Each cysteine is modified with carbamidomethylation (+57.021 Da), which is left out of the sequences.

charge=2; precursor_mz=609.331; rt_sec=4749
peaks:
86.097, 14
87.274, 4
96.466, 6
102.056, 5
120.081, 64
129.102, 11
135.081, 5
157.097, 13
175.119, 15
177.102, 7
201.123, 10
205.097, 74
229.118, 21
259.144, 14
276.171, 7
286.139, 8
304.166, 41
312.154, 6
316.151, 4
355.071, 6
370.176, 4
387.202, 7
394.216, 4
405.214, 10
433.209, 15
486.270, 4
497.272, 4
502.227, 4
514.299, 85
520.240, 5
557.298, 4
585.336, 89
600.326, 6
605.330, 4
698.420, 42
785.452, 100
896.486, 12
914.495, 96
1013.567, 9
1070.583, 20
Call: FGVESLAPIER 99%
Modifications: none
Calculated mass: 1216.6452 Da
Protein match: Uncharacterized protein (WBGene00104946, A0A8R1YFW3)
Location: 198-208
Precursor neutral mass: 1216.647 Da
Stretches of unproven order: P8-I9
Fragment matches: 86.097 is Imm-L/I, 102.056 is Imm-E, 120.081 is Imm-F, 129.102 is GV-28 internal, 157.097 is GV internal, 175.119 is y1, 177.102 is a2, 201.123 is SL internal, 205.097 is b2, 229.118 is VE internal, 276.171 is a3, 286.139 is GVE internal, 304.166 is b3, 316.151 is VES internal, 405.214 is a4, 433.209 is b4, 497.272 is y4-17, 502.227 is b5-18, 514.299 is y4, 520.240 is b5, 585.336 is y5, 600.326 is precursor-18(2+), 698.420 is y6, 785.452 is y7, 896.486 is b9-18, 914.495 is b9, 1013.567 is y9, 1070.583 is y10

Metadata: Species in the dataset: Caenorhabditis briggsae and Pristionchus pacificus. Sample details: material: whole animals (gravid adults); genotype: wild type; treatment: IgG control (rabbit IgG); time: adult; extract: immunoprecipitation. The enzyme used for digestion was trypsin. The measurements used Q Exactive Plus as the mass spectrometer and HCD for fragmentation.